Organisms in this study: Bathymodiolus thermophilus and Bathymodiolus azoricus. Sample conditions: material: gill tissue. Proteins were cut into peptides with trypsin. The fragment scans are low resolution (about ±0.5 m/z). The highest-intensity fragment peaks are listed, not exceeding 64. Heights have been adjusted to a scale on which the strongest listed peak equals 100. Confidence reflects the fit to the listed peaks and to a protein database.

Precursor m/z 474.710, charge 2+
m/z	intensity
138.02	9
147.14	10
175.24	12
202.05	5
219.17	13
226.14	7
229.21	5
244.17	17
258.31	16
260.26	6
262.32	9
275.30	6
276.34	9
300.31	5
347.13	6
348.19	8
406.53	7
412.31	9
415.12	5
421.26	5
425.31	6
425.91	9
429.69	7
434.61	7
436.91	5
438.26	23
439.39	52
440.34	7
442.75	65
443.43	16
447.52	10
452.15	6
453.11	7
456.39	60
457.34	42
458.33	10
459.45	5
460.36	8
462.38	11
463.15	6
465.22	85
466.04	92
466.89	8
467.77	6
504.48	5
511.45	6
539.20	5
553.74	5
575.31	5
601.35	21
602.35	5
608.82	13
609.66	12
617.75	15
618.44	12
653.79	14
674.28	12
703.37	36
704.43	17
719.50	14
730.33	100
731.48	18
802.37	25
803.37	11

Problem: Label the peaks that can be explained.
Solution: 147.14 [y1 +K], 275.30 [y2 +Q], 438.26 [y3 +Y], 601.35 [y4 +Y], 730.33 [y5 +E], 439.39 [y6²⁺ +M(+15.99)], 219.17 [b2 +AM(+15.99)], 348.19 [b3 +E], 674.28 [b5 +YY], 802.37 [b6 +Q], 421.26 [y3-NH3], 466.04 [precursor-H2O²⁺], 602.35 [y4 M+1], 731.48 [y5 M+1], 803.37 [b6 M+1]

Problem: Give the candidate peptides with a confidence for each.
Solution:
* AM(+15.99)EYYQK [99%]